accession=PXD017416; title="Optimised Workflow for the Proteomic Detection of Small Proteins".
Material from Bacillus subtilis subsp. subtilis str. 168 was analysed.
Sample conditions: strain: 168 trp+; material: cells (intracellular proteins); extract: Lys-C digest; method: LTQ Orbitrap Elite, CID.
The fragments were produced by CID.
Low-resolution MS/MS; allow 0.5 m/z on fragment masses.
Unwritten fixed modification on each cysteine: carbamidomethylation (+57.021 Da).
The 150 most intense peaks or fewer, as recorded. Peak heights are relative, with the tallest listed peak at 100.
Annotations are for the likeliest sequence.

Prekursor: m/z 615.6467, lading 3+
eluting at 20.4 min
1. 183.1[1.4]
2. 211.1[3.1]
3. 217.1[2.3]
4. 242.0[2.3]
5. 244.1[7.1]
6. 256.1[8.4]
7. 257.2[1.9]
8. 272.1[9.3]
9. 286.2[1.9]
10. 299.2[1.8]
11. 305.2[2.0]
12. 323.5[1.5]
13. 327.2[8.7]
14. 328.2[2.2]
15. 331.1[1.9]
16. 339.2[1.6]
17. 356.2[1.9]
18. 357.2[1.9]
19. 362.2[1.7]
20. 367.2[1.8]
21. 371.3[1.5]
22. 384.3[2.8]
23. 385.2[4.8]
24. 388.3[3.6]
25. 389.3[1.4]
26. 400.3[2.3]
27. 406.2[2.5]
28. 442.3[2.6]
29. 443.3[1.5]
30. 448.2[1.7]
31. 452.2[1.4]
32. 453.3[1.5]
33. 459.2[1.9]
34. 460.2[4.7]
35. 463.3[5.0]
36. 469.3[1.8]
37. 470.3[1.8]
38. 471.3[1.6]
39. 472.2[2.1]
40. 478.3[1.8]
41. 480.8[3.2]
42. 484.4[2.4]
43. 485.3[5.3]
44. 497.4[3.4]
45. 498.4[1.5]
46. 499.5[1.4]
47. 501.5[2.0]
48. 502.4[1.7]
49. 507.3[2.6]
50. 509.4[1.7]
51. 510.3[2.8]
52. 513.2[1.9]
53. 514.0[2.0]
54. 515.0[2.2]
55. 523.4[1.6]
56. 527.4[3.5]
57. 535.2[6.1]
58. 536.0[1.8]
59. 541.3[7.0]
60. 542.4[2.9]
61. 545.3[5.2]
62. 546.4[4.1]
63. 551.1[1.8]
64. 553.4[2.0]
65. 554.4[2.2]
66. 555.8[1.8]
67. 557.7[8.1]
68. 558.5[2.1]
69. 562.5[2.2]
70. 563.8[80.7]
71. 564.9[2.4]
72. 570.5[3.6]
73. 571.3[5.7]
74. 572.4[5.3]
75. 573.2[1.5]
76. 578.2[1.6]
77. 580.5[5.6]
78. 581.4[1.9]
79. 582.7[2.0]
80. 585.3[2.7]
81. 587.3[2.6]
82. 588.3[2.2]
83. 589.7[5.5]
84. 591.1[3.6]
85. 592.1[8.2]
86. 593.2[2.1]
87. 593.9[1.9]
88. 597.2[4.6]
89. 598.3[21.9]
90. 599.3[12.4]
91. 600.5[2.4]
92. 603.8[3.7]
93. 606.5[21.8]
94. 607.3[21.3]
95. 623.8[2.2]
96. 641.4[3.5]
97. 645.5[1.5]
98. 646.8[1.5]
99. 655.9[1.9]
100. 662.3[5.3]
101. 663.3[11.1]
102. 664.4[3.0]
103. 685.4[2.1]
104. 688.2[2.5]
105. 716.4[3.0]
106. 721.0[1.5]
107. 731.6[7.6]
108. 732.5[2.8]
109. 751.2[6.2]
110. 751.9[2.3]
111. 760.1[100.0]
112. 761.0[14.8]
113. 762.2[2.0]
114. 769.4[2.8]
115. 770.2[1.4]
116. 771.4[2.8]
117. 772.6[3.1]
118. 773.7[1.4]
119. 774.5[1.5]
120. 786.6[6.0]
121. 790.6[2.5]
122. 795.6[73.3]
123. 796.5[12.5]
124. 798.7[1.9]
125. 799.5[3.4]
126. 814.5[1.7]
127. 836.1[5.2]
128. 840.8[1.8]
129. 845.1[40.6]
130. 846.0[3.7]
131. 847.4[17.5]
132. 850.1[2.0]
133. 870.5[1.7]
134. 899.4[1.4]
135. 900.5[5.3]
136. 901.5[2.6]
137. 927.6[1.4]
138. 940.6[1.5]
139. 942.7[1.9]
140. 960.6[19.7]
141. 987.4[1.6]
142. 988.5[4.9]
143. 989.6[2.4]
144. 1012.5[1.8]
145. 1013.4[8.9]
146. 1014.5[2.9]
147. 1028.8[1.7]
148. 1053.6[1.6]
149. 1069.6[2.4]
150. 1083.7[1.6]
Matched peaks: b3+ at 256.1, b4+ at 327.2, b5+ at 384.3, y4+ at 406.2, y16+++ at 563.8, b12++ at 592.1, y11++ at 623.8, y6+ at 663.3, y6+ 13C at 664.4, y14++ at 760.1, y15++ at 795.6, y16++ at 845.1
Likeliest peptide: GVVAGSKPEDELQETSAK [99%]
PTMs: none | Formula: C77H129N21O31 | Precursor mass error: +1.0 ppm | Bond coverage: 7 of 17 | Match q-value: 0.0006 | Protein: Isochorismate synthase DhbC (dhbC, P45744) | Residues: 368-385 | Observed mass: 1843.918 Da | Termini: one end was not made by the enzyme | Order not shown by the fragments: G1-V2, S6-K7, P8-L12, Q13-E14, T15-K18